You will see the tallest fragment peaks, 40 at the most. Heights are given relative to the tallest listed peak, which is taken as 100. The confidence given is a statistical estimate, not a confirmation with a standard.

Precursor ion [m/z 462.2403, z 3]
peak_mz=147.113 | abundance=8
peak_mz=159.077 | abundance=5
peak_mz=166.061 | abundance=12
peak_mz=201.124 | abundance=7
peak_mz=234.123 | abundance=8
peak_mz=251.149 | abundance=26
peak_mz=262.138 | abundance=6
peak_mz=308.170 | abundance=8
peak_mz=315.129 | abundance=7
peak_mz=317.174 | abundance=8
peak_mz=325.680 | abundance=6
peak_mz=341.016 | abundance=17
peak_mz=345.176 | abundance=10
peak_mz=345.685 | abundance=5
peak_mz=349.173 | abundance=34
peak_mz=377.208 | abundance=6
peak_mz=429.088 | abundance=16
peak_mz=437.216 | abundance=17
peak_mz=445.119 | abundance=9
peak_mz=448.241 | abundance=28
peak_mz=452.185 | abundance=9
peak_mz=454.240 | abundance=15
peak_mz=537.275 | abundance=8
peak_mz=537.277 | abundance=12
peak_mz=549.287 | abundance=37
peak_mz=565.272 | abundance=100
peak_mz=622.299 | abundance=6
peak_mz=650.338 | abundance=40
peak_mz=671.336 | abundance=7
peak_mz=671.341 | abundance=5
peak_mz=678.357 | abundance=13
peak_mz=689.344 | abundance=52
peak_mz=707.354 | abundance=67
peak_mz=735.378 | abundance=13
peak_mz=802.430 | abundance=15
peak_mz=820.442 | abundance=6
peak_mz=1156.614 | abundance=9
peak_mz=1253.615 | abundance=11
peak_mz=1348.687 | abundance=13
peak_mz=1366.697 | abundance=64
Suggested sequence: IHGEQLGTTVSDK
ID confidence: 99%
PTMs: none
Bonds covered: 11 of 12
What each peak is: 147.11 y1, 159.08 int(GT), 201.12 int(TV), 251.15 b2, 262.14 y2, 308.17 b3, 315.13 int(GEQ), 345.18 y7-H2O++, 349.17 y3, 437.22 b4, 448.24 y4, 452.19 int(HGEQ), 537.28 a5, 549.29 y5, 565.27 b5, 650.34 y6, 678.36 b6, 689.34 y7-H2O, 707.35 y7, 735.38 b7, 802.43 y8-H2O, 820.44 y8, 1253.62 y12-H2O

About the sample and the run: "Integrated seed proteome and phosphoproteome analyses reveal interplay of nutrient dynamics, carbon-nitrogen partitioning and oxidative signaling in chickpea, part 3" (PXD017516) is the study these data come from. The sample was sourced from Cicer arietinum. The protease here was trypsin. Note that the instrument was TripleTOF 6600.